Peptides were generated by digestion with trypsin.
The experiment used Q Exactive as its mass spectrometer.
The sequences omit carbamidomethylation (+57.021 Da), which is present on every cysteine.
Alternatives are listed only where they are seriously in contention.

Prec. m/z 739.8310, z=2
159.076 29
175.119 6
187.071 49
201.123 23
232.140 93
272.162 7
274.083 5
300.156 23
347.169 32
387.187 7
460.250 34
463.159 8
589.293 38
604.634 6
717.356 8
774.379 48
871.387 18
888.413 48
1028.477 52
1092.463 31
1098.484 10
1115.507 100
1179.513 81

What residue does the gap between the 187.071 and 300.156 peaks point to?
Observed 113.085, residue mass 113.084, matched to leucine or isoleucine (L/I).

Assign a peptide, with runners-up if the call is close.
{"DAISGM[Oxidation]NGQELDGR": "99%"}

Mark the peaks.
a2 159.076 | y1 175.119 | b2 187.071 | int(IS) 201.123 | y2 232.140 | a3 272.162 | b3 300.156 | y3 347.169 | b4 387.187 | y4 460.250 | y5 589.293 | y6 717.356 | y7 774.379 | y8-NH3 871.387 | y8 888.413 | y10-CH4SO 1028.477 | y10 1092.463 | y11-CH4SO 1115.507 | y11 1179.513

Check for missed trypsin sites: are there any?
None present.